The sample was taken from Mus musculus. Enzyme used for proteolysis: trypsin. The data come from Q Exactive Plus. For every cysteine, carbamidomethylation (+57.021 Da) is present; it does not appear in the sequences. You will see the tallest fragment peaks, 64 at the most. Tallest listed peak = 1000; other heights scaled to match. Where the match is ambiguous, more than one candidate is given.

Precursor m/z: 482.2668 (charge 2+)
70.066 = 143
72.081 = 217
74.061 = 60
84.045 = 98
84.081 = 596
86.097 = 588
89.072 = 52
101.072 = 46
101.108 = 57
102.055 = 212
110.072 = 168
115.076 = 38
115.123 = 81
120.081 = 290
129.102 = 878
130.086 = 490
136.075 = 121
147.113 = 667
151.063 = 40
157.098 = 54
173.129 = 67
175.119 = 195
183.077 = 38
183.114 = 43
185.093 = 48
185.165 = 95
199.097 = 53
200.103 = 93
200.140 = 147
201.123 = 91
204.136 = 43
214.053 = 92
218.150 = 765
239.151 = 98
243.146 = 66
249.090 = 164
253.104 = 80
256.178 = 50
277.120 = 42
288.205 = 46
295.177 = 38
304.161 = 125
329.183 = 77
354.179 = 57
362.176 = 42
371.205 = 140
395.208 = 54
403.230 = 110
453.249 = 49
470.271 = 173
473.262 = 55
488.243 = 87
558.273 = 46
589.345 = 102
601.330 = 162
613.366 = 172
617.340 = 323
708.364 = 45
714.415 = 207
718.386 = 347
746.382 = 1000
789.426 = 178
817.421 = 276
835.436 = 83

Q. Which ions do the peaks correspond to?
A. 147.11 (y1 +K), 218.15 (y2 +A), 256.18 (b2 +VR), 371.21 (b3 +D), 470.27 (b4 +V), 617.34 (b5 +F), 746.38 (b6 +E), 817.42 (b7 +A), 129.10 (y1-H2O), 130.09 (y1-NH3), 200.14 (y2-H2O), 201.12 (y2-NH3), 329.18 (y3-H2O), 239.15 (b2-NH3), 354.18 (b3-NH3), 453.25 (b4-NH3), 589.35 (a5), 718.39 (a6), 789.43 (a7), 473.26 (parent-H2O^2), 277.12 (int FE), 72.08 (immonium V), 84.05 (immonium E-H2O), 84.08 (immonium K-NH3), 101.11 (immonium K), 102.06 (immonium E), 120.08 (immonium F)

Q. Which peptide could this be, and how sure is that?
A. VRDVFEAK
Estimated probability: 99%
Alternative assignments: none

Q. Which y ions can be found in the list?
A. y1 and y2.

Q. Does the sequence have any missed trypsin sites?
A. 1 in total, after R2.

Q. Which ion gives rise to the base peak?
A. Ion: b6. m/z: 746.382. Corresponds to the first 6 residues (VRDVFE), charge 1+.